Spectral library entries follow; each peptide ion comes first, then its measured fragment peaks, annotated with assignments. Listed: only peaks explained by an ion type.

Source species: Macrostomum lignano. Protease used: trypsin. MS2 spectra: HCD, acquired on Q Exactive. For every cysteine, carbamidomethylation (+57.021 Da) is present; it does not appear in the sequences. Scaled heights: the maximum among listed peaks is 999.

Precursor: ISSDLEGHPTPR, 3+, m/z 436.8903
470.272, 999 y4
664.354, 435 y6
110.072, 351 immonium H
173.129, 279 a2
201.124, 277 b2
793.396, 277 y7
290.098, 272 internal SSD
175.119, 220 y1
272.172, 179 y2
272.088, 163 internal SSD-H2O
452.262, 146 y4-H2O
598.289, 145 y11^2
607.331, 142 y5
453.744, 135 y8^2
554.773, 115 y10^2
195.088, 108 internal GH
255.145, 107 y2-NH3
157.061, 95 internal SS-H2O
304.169, 93 y5^2
167.093, 87 internal GH-CO
175.072, 87 internal SS
906.480, 81 y8
511.257, 80 y9^2
102.055, 79 immonium E
147.076, 71 internal SS-CO
229.118, 63 internal DL
373.219, 62 y3
332.680, 61 y6^2
203.067, 58 internal SD
397.202, 57 y7^2
215.139, 56 internal LE-CO
183.113, 56 b2-H2O
171.113, 54 internal PT-CO
388.196, 53 y7-H2O^2
243.134, 53 internal LE
1021.508, 49 y9
316.151, 48 internal SDL
199.108, 47 internal PT
324.131, 40 internal EGH
Confidence in the match: 99%

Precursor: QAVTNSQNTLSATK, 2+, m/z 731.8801
200.103, 999 b2
299.171, 778 b3
406.230, 769 y4
1164.586, 734 y11
172.108, 708 a2
182.093, 608 b2-H2O
722.874, 562 parent-H2O^2
949.496, 541 y9
248.161, 483 y2
282.145, 438 b3-NH3
1063.538, 436 y10
734.405, 372 y7
129.102, 364 y1-H2O
147.113, 364 y1
216.098, 313 internal TN
281.161, 310 b3-H2O
319.198, 305 y3
1263.656, 296 y12
383.192, 281 b4-NH3
519.314, 250 y5
620.362, 231 y6
862.464, 212 y8
101.072, 189 a1
183.077, 187 b2-NH3
201.123, 182 internal VT
130.086, 155 y1-NH3
1147.564, 155 y11-NH3
173.129, 130 internal VT-CO
1046.514, 122 y10-NH3
845.440, 106 y8-NH3
230.150, 104 y2-H2O
584.268, 96 b6-NH3
303.130, 94 internal TNS
198.088, 93 internal TN-H2O
183.113, 79 internal VT-H2O
931.486, 79 y9-H2O
1146.577, 76 y11-H2O
382.209, 73 b4-H2O
431.189, 72 internal TNSQ
388.219, 69 y4-H2O
932.477, 67 y9-NH3
574.286, 67 y11-NH3^2
202.082, 66 internal NS
926.432, 66 b9-H2O
1045.529, 58 y10-H2O
496.252, 55 b5-H2O
1246.633, 54 y12-NH3
Confidence in the match: 99%

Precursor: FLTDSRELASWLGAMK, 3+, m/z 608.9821
120.081, 999 immonium F
233.165, 425 a2
159.092, 140 immonium W
782.893, 131 y14^2
147.113, 129 y1
674.856, 120 y12^2
129.102, 113 y1-H2O
406.212, 113 y4
278.153, 108 y2
130.087, 94 y1-NH3
261.160, 64 b2
519.296, 45 y5
349.190, 40 y3
104.054, 40 immonium M
732.369, 27 y13^2
839.429, 24 y15^2
260.143, 24 y2-H2O
242.150, 22 internal LGA
792.406, 21 y7
246.124, 20 internal SW-CO
274.118, 17 internal SW
215.139, 16 internal LT
705.372, 14 y6
976.533, 11 y9
Confidence in the match: 99%

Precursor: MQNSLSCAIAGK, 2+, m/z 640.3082
129.102, 999 y1-H2O
104.053, 450 immonium M
260.106, 213 b2
275.172, 206 y3
706.355, 119 y7
243.080, 109 b2-NH3
204.135, 108 y2
388.254, 84 y4
147.113, 78 y1
130.087, 76 y1-NH3
1020.516, 76 y10
319.107, 57 internal SCA
186.124, 52 y2-H2O
906.472, 51 y9
361.151, 46 internal LSC
619.324, 43 y6
101.071, 43 immonium Q
374.150, 37 b3
432.193, 36 internal LSCA
819.444, 36 y8
Confidence in the match: 99%

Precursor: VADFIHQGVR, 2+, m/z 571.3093
596.326, 999 y5
286.140, 758 b3
175.119, 619 y1
120.081, 611 immonium F
143.118, 611 a2
110.072, 601 immonium H
298.667, 529 y5^2
459.267, 464 y4
171.113, 434 b2
971.507, 354 y8
709.411, 312 y6
331.209, 288 y3
129.102, 241 internal GV-CO
405.214, 218 a4
856.482, 208 y7
235.108, 201 internal DF-CO
334.140, 185 internal ADF
428.743, 177 y7^2
521.775, 169 y9^2
263.102, 141 internal DF
486.254, 133 y8^2
433.207, 125 b4
1042.541, 111 y9
266.124, 109 internal HQ
355.207, 102 y6^2
101.071, 91 immonium Q
112.087, 84 immonium R-NH3
442.240, 78 y4-NH3
158.092, 75 y1-NH3
579.297, 66 y5-NH3
187.071, 52 internal AD
159.076, 50 internal AD-CO
441.254, 46 y4-H2O
157.096, 46 internal GV
Confidence in the match: 99%